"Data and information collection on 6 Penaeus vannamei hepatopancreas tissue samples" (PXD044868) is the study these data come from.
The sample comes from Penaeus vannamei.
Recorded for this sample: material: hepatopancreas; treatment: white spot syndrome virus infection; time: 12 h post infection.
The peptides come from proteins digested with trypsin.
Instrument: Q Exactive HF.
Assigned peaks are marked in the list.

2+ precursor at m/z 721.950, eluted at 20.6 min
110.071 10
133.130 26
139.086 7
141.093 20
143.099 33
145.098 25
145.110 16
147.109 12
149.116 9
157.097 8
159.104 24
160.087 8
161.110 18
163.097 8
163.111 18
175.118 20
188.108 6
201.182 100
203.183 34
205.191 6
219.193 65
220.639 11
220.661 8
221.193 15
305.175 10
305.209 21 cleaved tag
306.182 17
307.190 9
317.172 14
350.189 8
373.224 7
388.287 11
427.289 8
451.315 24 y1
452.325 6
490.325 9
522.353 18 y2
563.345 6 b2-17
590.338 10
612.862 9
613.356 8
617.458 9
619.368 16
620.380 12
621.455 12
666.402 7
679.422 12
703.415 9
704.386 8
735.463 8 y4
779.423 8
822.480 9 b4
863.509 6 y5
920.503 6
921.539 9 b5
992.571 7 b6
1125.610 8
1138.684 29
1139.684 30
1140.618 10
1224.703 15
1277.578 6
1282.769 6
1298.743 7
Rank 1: K[+304.2054]FQNVAK[+304.2054] [low]; or [+304.2054]-KFQNVAK[+304.2054] [very low]
These differ only in where the modification sits.
Neutral mass: 1441.885 Da